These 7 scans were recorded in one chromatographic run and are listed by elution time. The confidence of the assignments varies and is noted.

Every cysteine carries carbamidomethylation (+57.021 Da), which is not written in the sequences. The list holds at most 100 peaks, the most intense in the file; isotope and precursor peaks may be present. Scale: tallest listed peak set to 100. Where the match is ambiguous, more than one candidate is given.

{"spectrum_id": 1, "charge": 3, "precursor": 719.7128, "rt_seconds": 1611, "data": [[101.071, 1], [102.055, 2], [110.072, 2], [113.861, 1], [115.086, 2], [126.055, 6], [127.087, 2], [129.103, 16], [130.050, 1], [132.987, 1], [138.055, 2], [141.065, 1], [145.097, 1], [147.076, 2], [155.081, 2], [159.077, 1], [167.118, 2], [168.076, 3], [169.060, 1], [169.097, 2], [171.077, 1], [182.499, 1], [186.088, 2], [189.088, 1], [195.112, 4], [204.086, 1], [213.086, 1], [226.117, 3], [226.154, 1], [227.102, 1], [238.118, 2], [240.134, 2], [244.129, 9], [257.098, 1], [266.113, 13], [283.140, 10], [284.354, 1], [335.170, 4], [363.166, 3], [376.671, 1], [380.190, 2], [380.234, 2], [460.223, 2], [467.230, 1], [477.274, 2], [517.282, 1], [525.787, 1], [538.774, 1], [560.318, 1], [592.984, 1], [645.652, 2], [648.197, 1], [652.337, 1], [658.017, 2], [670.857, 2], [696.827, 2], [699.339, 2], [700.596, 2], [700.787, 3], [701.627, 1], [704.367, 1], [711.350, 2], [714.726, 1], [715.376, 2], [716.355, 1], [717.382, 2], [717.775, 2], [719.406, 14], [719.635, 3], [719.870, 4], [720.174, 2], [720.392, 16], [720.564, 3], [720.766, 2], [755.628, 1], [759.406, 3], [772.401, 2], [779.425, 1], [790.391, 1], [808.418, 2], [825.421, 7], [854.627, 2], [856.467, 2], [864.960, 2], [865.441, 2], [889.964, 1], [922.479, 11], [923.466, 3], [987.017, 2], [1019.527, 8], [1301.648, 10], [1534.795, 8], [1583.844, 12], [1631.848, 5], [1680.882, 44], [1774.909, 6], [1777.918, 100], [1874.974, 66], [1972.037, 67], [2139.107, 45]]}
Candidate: QGPPPPPGKPQGPPPQGGNKPQ (prob. 0.99)
Calculated mass: 2156.1127 Da; Bonds covered: 14 of 21; Precursor neutral mass: 2156.117 Da
Identified fragments: a1 (101.071) | internal GP-CO (127.087) | y1-NH3 (130.050) | y1 (147.076) | internal GP (155.081) | internal PP-CO (167.118) | b2-H2O (168.076) | b2-NH3 (169.060) | b2 (186.088) | internal PP (195.112) | y2-H2O (226.117) | internal KP (226.154) | y2-NH3 (227.102) | y2 (244.129) | b3-NH3 (266.113) | b3 (283.140) | b4-NH3 (363.166) | b4 (380.190) | b5-NH3 (460.223) | y11 2+ (538.774) | y20 3+ (658.017) | b8-NH3 (711.350) | b15 2+ (715.376) | b16 2+ (779.425) | y8 (825.421) | b9 (856.467) | y9 (922.479) | y10 (1019.527) | y13 (1301.648) | y16 (1583.844) | y17 (1680.882) | y18 (1777.918) | y19 (1874.974) | y20 (1972.037)

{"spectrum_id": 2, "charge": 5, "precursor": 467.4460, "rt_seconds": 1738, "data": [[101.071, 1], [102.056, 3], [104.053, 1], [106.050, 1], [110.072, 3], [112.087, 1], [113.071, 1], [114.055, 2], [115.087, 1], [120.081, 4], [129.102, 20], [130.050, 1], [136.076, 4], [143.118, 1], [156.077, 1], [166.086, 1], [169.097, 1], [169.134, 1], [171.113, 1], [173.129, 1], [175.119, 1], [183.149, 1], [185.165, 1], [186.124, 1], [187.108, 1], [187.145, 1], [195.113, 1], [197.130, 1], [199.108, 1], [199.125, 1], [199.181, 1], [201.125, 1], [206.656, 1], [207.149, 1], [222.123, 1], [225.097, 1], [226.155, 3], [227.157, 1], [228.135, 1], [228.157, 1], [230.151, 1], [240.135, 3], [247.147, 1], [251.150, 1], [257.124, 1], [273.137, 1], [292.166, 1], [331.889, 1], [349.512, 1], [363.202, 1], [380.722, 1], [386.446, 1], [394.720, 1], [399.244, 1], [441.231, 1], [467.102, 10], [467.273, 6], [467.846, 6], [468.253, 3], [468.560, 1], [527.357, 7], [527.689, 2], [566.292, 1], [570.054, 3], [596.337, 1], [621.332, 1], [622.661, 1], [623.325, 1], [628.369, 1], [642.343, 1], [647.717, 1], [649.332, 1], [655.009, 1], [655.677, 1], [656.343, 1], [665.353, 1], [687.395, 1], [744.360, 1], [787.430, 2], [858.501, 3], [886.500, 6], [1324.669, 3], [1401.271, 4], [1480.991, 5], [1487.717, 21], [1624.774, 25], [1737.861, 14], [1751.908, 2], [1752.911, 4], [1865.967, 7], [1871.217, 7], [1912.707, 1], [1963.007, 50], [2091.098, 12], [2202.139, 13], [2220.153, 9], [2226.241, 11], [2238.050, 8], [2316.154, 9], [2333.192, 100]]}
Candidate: (ac)-AEKPKLHYFNARGRMESTR (prob. 0.90)
Calculated mass: 2332.1859 Da; Bonds covered: 10 of 18; Precursor neutral mass: 2332.194 Da
Identified fragments: imm E (102.056) | imm M (104.053) | imm H (110.072) | imm R-NH3 (112.087) | b1 (114.055) | imm F (120.081) | imm Y (136.076) | y1 (175.119) | internal KP (226.155) | internal KP isotope (227.157) | internal LH (251.150) | y3 (363.202) | b5 (596.337) | y15 3+ (622.661) | y16 3+ (655.009) | y12 2+ (744.360) | y11 (1324.669) | y12 (1487.717) | y13 (1624.774) | y14 (1737.861) | y15 (1865.967) | y16 (1963.007) | y17 (2091.098) | y18-H2O (2202.139) | y18 (2220.153) | precursor (2333.192)

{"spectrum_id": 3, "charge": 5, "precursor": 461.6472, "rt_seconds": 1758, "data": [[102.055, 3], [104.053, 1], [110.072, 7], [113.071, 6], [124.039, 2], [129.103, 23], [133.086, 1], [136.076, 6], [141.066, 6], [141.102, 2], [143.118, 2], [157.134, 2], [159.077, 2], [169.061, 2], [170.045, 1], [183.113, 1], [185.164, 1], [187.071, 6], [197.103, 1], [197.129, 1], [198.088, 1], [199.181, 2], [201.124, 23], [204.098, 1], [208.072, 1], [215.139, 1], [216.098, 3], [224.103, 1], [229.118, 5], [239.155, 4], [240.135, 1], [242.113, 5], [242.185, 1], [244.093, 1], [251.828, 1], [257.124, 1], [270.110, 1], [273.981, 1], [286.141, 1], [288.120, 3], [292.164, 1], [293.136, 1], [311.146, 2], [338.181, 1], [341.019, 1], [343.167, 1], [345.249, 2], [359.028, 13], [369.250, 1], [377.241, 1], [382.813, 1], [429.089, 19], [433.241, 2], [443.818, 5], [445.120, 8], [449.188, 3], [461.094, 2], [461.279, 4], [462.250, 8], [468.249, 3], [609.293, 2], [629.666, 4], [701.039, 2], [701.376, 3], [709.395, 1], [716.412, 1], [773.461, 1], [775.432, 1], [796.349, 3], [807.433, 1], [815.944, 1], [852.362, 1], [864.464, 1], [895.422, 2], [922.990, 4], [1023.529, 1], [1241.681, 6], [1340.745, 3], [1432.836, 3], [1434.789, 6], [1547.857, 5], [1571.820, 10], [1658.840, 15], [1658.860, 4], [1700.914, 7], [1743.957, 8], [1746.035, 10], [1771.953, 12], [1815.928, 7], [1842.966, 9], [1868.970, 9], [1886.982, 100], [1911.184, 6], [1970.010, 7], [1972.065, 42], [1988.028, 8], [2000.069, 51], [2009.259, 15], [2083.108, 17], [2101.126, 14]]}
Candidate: DLSHGSAQVKGHGKKVADALTNA (prob. 0.90)
Calculated mass: 2303.1982 Da; Bonds covered: 11 of 22; Precursor neutral mass: 2303.200 Da
Identified fragments: imm H (110.072) | internal SA-H2O (141.066) | internal SA (159.077) | y2-NH3 (187.071) | internal LT-H2O (197.129) | internal TN-H2O (198.088) | a2 (201.124) | y2 (204.098) | internal LT (215.139) | internal TN (216.098) | b2 (229.118) | internal VAD (286.141) | y3-NH3 (288.120) | internal LSH (338.181) | b14 3+ (468.249) | b12 2+ (609.293) | b19 3+ (629.666) | b21 3+ (701.039) | b21 3+ isotope (701.376) | b8 (796.349) | b9 (895.422) | b10 (1023.529) | b17 (1700.914) | b18 (1815.928) | b19-H2O (1868.970) | b19 (1886.982) | y20-NH3 (1972.065) | b20 (2000.069) | b21-H2O (2083.108) | b21 (2101.126)

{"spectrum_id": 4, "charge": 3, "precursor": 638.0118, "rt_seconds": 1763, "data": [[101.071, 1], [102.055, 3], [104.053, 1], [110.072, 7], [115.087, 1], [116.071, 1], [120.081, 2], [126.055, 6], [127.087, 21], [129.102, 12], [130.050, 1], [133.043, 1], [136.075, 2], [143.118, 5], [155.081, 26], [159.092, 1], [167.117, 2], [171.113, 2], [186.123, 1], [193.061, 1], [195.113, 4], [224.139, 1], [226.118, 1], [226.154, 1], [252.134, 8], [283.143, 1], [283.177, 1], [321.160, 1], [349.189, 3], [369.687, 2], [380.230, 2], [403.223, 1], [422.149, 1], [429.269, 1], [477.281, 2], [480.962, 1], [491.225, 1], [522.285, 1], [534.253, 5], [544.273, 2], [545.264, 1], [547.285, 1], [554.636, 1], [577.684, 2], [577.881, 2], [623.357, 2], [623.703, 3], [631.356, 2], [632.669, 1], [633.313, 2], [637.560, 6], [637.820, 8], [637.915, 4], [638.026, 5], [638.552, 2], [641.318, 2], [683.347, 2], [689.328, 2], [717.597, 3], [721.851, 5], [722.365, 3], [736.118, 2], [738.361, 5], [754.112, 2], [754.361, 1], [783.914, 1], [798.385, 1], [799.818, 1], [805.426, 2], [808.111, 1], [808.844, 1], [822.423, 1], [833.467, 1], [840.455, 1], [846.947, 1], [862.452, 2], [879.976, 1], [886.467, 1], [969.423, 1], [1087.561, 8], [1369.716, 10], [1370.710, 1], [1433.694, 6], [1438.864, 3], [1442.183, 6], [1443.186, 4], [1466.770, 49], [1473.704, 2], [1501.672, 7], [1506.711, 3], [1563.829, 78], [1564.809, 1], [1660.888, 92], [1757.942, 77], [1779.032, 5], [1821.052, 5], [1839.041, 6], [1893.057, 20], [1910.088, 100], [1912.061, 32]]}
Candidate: GPPPPPPGKPQGPPPQGGRP (prob. 0.90)
Calculated mass: 1911.0115 Da; Bonds covered: 9 of 19; Precursor neutral mass: 1911.014 Da
Identified fragments: imm Q (101.071) | y1 (116.071) | a2 (127.087) | b2 (155.081) | internal PP-CO (167.117) | internal GK (186.123) | internal PP (195.113) | a3 (224.139) | internal PQ (226.118) | internal KP (226.154) | b3 (252.134) | internal PGK (283.177) | b4 (349.189) | internal PPGK (380.230) | y8 2+ (403.223) | internal PPPGK (477.281) | b17-NH3 2+ (783.914) | y8 (805.426) | y17-NH3 2+ (822.423) | y9 (862.452) | y11 (1087.561) | y14 (1369.716) | y14 isotope (1370.710) | y15 (1466.770) | y16 (1563.829) | y17 (1660.888) | y18 (1757.942)

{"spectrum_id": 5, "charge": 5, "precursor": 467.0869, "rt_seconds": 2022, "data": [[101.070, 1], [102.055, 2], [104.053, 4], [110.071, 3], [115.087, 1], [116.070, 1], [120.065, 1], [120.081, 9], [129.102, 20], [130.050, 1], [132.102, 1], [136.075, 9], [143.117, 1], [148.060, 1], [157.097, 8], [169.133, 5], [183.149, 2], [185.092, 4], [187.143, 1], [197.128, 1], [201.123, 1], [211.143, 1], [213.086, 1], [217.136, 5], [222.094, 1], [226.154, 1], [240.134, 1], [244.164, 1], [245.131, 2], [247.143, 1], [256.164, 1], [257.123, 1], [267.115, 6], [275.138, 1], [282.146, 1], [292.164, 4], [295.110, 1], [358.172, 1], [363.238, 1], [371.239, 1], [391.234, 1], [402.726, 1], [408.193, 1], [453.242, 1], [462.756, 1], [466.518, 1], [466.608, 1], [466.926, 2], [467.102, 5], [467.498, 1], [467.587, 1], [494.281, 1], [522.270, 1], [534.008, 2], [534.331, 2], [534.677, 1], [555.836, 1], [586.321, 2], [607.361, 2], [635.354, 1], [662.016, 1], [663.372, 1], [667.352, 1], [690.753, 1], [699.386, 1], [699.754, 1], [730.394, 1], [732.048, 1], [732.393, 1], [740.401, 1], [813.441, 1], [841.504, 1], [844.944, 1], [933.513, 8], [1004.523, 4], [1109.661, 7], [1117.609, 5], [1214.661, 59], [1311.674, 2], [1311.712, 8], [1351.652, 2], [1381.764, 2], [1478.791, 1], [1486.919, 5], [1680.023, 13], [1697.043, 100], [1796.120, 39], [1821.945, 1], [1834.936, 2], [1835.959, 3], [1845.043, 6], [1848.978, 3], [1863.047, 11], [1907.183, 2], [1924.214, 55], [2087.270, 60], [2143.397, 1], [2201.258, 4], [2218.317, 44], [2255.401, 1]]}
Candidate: IMYKVPLIRKKSLRRTLSE (prob. 0.90)
Calculated mass: 2330.3984 Da; Bonds covered: 8 of 18; Precursor neutral mass: 2330.398 Da
Identified fragments: imm E (102.055) | imm M (104.053) | y1-H2O (130.050) | imm Y (136.075) | y1 (148.060) | internal VP-CO (169.133) | internal PL-CO (183.149) | internal VP (197.128) | internal SL (201.123) | internal PL (211.143) | a2 (217.136) | b2 (245.131) | internal MY-CO (267.115) | internal YK (292.164) | internal MY (295.110) | internal RTL (371.239) | internal YKV (391.234) | b3 (408.193) | internal MYKV (522.270) | y13 3+ (534.008) | a5 (607.361) | b5 (635.354) | y18 2+ (1109.661) | y12 (1486.919) | y14-NH3 (1680.023) | y14 (1697.043) | y15 (1796.120) | y16-NH3 (1907.183) | y16 (1924.214) | y17 (2087.270) | y18 (2218.317)

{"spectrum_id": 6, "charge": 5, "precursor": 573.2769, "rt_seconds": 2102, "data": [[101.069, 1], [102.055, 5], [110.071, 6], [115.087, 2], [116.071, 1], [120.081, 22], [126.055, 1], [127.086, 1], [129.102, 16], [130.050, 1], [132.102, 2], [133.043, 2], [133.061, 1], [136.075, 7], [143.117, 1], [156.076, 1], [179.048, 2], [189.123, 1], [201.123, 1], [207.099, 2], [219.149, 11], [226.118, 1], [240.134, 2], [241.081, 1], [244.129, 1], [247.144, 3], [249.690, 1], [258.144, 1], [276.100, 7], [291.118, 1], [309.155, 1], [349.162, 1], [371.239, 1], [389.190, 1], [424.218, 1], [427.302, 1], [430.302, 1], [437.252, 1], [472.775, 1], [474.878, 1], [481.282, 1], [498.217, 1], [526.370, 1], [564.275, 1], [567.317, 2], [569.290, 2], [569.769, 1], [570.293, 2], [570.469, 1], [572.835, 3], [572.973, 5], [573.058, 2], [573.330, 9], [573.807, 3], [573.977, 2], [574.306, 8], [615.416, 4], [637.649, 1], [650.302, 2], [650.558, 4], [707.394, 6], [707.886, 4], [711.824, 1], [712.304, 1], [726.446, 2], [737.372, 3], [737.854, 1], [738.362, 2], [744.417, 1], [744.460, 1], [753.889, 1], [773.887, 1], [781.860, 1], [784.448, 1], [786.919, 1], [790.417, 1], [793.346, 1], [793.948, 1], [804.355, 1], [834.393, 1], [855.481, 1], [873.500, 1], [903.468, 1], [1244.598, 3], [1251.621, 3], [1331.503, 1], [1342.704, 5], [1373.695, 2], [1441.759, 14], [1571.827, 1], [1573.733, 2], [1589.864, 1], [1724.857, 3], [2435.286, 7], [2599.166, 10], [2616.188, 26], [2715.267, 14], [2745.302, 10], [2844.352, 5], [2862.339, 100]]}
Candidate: FVEKCCKADDKETCFAEEGKKLVA (prob. 0.90)
Calculated mass: 2861.3398 Da; Bonds covered: 11 of 23; Precursor neutral mass: 2861.348 Da
Identified fragments: imm E (102.055) | imm F (120.081) | imm C(cam) (133.043) | y2 (189.123) | a2 (219.149) | b4-NH3 2+ (244.129) | b2 (247.144) | internal GKKL (427.302) | y4 (430.302) | y8 2+ (437.252) | y9 2+ (472.775) | y6 (615.416) | y17 3+ (637.649) | y7-H2O (726.446) | y7 (744.460) | y8-H2O (855.481) | y8 (873.500) | y11 (1251.621) | y15 (1724.857) | y22-NH3 (2599.166) | y22 (2616.188) | y23 (2715.267) | precursor (2862.339)

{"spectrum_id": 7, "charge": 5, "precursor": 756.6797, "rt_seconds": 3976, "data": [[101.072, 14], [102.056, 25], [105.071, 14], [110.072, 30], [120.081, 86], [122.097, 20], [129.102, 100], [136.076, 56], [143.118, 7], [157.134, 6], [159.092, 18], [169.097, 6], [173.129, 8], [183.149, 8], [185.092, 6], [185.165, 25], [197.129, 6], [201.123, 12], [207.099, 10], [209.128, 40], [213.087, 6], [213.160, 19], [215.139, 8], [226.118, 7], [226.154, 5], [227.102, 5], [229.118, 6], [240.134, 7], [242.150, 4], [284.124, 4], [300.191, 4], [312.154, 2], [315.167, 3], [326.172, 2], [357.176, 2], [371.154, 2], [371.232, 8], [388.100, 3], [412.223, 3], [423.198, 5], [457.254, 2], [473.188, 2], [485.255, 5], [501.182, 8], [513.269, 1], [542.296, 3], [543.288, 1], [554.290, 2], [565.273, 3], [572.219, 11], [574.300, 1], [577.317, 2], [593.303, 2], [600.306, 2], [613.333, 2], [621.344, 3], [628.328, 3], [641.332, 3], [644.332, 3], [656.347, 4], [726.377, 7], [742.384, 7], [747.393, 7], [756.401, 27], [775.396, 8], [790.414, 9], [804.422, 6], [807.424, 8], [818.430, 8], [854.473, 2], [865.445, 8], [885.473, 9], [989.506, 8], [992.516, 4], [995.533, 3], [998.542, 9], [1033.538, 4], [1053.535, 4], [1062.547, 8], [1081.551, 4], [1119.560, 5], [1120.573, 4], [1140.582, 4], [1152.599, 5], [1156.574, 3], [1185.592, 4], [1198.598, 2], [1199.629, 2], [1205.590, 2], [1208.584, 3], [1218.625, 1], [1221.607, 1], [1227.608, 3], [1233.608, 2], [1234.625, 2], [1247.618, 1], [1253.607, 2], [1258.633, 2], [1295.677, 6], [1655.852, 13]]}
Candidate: unidentified
Precursor neutral mass: 3778.362 Da

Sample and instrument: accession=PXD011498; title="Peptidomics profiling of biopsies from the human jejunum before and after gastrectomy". The sample originates from Homo sapiens. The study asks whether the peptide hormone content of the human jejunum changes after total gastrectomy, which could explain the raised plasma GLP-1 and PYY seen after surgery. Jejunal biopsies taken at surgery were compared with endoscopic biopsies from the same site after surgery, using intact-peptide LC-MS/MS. Sample conditions: material: jejunum biopsy tissue; extract: peptides, guanidine HCl homogenate, acetonitrile precipitation, HLB solid phase extraction, reduced and alkylated. No digest: the peptides were measured without adding a protease. Acquisition instrument: Q Exactive.